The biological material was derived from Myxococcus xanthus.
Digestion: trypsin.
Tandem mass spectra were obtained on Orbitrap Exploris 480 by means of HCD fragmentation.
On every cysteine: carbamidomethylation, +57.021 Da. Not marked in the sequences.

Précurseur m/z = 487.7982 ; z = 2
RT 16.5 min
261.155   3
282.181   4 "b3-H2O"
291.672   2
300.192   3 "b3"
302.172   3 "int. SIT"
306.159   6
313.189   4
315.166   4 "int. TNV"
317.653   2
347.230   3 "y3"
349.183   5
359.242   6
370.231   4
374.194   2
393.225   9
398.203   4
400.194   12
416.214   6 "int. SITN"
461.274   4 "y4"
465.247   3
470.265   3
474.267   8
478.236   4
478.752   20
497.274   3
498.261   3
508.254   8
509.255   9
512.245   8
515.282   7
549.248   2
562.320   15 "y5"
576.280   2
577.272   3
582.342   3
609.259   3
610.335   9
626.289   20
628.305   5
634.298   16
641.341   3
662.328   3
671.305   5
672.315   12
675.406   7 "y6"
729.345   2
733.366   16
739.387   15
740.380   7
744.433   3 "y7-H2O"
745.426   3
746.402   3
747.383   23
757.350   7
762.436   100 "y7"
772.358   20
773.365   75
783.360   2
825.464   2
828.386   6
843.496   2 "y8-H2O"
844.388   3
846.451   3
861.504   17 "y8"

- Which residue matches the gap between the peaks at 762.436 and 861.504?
  They sit 99.068 apart, and that matches valine (V) (residue mass 99.068).

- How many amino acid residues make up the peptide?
  Residue count: 9.

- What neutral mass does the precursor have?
  Using (m/z − 1.00728) × 2, the mass is 973.582 Da.

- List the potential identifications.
  #1 IVSITNVTK	99%

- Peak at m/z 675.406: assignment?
  At m/z 675.406: y6, corresponding to the last 6 residues (ITNVTK), charge 1+.

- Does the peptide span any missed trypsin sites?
  It has none.

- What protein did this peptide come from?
  Lipoprotein ABC transporter ATP-binding protein LolD (BHS09_11660, A0AAE6KRS8), residues 10 to 18 (not unique: other genes encoding it, 1).